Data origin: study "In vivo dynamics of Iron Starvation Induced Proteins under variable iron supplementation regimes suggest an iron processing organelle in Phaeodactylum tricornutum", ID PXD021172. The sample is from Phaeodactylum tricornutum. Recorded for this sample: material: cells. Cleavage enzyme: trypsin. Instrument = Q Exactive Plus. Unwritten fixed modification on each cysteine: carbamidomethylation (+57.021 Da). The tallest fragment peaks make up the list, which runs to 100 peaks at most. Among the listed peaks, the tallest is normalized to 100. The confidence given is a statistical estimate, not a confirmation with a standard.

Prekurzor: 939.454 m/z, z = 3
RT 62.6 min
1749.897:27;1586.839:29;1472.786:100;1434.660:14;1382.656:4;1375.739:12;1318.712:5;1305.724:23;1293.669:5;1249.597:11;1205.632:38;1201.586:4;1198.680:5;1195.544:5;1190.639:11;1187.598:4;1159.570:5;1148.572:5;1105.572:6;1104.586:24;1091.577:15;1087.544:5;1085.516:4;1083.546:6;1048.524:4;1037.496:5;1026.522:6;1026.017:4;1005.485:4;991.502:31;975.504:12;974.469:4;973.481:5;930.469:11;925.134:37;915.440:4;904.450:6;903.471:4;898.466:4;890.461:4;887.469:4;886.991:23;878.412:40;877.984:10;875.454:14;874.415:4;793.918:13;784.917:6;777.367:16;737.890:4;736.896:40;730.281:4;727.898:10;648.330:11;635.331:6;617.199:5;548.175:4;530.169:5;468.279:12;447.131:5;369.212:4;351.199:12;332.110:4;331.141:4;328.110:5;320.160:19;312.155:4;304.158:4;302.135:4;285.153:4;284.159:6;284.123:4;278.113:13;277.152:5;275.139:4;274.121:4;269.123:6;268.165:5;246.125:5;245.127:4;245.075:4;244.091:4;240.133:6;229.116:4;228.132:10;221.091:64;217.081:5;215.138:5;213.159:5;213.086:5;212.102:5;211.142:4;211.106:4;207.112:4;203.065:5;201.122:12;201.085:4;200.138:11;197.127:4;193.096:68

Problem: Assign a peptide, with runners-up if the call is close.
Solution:
1) GYVSDEDTSIYNPGLTLLTESEKER: near certain, 99%

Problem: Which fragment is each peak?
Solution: a2 at 193.096 | internal LT-18 at 197.127 | internal SI at 201.122 | internal SD at 203.065 | internal NP at 212.102 | internal LT at 215.138 | internal DT at 217.081 | b2 at 221.091 | internal DE at 245.075 | internal PGL at 268.165 | internal NPG at 269.123 | internal IY at 277.152 | internal YN at 278.113 | internal VSD-18 at 284.123 | internal VSD at 302.135 | y2 at 304.158 | b3 at 320.160 | internal SDE at 332.110 | internal PGLT at 369.212 | internal SDED at 447.131 | y5 at 648.330 | y13-18^2+ at 727.898 | y13^2+ at 736.896 | y6 at 777.367 | y14-18^2+ at 784.917 | y14^2+ at 793.918 | y15^2+ at 875.454 | y7 at 878.412 | y8-18 at 973.481 | y8-17 at 974.469 | y17^2+ at 975.504 | y8 at 991.502 | y18^2+ at 1026.017 | y18^2+ isotope at 1026.522 | y19^2+ at 1083.546 | y9-17 at 1087.544 | y9 at 1104.586 | y10 at 1205.632 | y11 at 1318.712 | y12 at 1375.739 | y13 at 1472.786 | y14 at 1586.839 | y15 at 1749.897

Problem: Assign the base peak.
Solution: The signal at m/z 1472.786 corresponds to y13, namely the last 13 residues (PGLTLLTESEKER), charge 1+.

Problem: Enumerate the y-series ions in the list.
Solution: y2, y5, y6, y7, y8, y9, y10, y11, y12, y13, y14, y15, y17, y18 and y19.

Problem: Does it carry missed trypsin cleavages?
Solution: It contains 1, located after K23.

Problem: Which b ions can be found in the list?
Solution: b2 and b3.